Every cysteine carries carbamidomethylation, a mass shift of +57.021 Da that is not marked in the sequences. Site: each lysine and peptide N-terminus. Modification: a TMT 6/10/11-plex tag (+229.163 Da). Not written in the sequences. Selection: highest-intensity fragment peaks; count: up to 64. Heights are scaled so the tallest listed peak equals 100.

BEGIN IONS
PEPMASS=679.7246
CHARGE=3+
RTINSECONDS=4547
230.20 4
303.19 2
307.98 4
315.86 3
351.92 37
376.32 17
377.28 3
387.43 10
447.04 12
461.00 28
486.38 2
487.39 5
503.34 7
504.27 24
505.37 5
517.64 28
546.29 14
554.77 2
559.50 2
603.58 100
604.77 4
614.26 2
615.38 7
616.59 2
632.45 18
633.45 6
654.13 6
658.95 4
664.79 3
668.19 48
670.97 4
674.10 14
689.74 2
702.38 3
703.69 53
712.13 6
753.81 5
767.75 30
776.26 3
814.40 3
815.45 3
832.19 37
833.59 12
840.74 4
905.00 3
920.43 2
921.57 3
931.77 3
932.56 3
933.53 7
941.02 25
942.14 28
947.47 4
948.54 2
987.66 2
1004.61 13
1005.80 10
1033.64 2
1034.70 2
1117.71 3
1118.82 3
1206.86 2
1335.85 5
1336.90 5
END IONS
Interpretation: KDAFIGDEAQQK (confidence 99%)
Mods: only the fixed ones
Monoisotopic mass: 2036.1511 Da
Backbone bonds with an ion: 10 of 11
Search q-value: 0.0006
Species: Paratrimastix pyriformis
Observed mass: 2036.152 Da
Peptide ends: one end was not made by the enzyme
Matched peaks: y1 376.32; y2 504.27; y3 632.45; y6 947.47; y7 1004.61; y8 1117.71; y10 1335.85; b2 702.38; b2^2 351.92; b3^2 387.43; b4 920.43; b4^2 461.00; b5 1033.64; b5^2 517.64; b6^2 546.29; b7^2 603.58; b8^2 668.19; b10^2 767.75; y2-18 486.38; y2-17 487.39; y3-17 615.38; y5-17 815.45; a1 559.50; b9^2 or y4 703.69; precursor-18^3 674.10; y1 isotope 377.28; y2 isotope 505.37; y3 isotope 633.45; y6 isotope 948.54; y7 isotope 1005.80; y10 isotope 1336.90

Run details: Sample species: Paratrimastix pyriformis. Sample conditions: material: cells; tmt channels: differential centrifugation subcellular fractions (LOPIT). Digestion of the proteins employed trypsin. Measured on Orbitrap Fusion (CID). Expect fragment mass errors of up to 0.5 m/z.